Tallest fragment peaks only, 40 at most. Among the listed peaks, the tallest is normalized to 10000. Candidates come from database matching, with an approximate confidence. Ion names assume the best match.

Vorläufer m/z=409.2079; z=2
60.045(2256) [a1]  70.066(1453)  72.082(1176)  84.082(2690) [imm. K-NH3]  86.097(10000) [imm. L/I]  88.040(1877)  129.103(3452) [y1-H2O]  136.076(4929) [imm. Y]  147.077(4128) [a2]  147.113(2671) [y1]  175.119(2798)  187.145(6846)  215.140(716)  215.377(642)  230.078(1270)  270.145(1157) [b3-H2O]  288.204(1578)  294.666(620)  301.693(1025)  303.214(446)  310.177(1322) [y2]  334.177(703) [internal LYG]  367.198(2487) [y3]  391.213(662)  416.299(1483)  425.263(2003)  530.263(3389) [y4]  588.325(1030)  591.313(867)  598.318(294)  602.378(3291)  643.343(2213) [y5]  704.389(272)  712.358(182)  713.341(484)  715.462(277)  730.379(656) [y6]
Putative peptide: SSLYGYK
ID confidence: 99%
Modified residues: none
Share of listed intensity explained: 57%
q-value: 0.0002
Protein's organism: Plasmodium falciparum
Neutral mass: 816.401 Da

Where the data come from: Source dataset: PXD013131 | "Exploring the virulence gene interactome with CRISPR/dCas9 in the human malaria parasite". The sample derives from Plasmodium falciparum 3D7. Sample conditions: strain: 3D7. The peptides result from digestion with trypsin. The measurements used Q Exactive HF-X as the mass spectrometer and HCD for fragmentation.